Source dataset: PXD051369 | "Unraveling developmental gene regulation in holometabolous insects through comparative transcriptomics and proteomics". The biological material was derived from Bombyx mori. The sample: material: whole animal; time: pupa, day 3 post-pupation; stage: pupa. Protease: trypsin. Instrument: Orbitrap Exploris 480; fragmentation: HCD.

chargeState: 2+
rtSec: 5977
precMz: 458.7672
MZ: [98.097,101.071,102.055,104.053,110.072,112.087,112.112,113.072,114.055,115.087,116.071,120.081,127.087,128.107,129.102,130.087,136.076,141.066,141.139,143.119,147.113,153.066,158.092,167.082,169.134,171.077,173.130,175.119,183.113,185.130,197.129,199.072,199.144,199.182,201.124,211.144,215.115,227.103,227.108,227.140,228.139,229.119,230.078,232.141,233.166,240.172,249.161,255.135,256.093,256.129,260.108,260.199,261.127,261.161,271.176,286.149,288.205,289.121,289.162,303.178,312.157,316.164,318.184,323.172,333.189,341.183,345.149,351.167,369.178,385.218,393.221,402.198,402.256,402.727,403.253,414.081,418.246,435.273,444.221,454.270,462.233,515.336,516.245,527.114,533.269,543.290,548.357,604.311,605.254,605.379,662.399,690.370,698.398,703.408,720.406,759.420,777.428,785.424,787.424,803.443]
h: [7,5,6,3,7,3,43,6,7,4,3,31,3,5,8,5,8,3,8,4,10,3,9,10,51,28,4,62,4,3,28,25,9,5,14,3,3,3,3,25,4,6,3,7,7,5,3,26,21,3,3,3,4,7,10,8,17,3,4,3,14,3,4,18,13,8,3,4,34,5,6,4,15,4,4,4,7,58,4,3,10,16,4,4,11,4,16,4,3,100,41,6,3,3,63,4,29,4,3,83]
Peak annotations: 605.379 y5; 720.406 y6; 175.119 y1; 435.273 y3; 169.134 a2; 112.112 a1; 369.178 b4; 120.081 imm(F); 777.428 y7; 197.129 b2; 288.205 y2; 548.357 y4; 312.157 b3; 271.176 y2-NH3; 158.092 y1-NH3; 341.183 a4; 418.246 y3-NH3; 261.161 internal LF; 233.166 internal LF-CO; 759.420 y7-H2O; 351.167 b4-H2O; 318.184 internal GLF; 230.078 internal GDG; 112.087 imm(R-NH3)
Peptide: [+26.0157]-LGDGLFLR
Certainty: 0.90
Mods: an acetaldehyde adduct on the N-terminus; Precursor error: +2.2 ppm; Order not shown by the fragments: none